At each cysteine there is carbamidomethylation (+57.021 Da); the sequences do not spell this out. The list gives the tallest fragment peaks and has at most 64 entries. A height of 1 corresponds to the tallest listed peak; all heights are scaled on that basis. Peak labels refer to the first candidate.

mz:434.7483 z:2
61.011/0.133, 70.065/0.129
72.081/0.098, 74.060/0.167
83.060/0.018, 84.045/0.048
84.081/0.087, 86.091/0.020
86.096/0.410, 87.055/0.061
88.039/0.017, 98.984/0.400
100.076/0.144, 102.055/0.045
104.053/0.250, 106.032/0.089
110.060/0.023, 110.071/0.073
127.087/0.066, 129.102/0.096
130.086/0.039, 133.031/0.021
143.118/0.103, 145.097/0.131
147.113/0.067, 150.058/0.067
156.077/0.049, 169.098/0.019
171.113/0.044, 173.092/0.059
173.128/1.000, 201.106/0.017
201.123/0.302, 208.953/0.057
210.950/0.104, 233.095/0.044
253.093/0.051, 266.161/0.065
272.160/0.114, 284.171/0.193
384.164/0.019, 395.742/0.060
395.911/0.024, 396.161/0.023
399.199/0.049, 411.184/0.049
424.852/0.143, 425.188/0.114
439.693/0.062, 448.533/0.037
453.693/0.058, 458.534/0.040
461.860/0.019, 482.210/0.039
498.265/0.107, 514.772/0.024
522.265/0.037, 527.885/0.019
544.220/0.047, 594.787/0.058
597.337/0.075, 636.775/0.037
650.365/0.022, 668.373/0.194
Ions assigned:
* 147.113 = y1
* 284.171 = y2
* 399.199 = y3
* 498.265 = y4
* 597.337 = y5
* 668.373 = y6
* 201.123 = b2
* 272.160 = b3
* 129.102 = y1-H2O
* 130.086 = y1-NH3
* 266.161 = y2-H2O
* 173.128 = a2
* 143.118 = int(AV-CO)
* 171.113 = int(AV)
* 253.093 = int(N(+0.98)H)
* 72.081 = V immonium
* 84.081 = K-NH3 immonium
* 86.096 = L/I immonium
* 110.071 = H immonium
Plausible peptides:
* SLAVVN(+0.98)HK	0.99
Elemental formula: C38H65N11O12
Theoretical neutral mass: 867.4814 Da
Error: +0.7 ppm
Backbone bonds with an ion: 6 of 7
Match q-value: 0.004
Source protein: Fumarate hydratase class II (fumC, O25883)
Location: 53-60
Observed mass: 867.482 Da
Residues whose order the peaks leave open: S1-L2

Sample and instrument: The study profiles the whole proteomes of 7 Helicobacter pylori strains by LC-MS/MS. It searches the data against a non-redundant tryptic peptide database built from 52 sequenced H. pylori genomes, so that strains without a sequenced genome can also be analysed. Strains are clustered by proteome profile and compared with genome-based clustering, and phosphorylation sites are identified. Sample conditions: organism: Helicobacter pylori. enzyme=trypsin.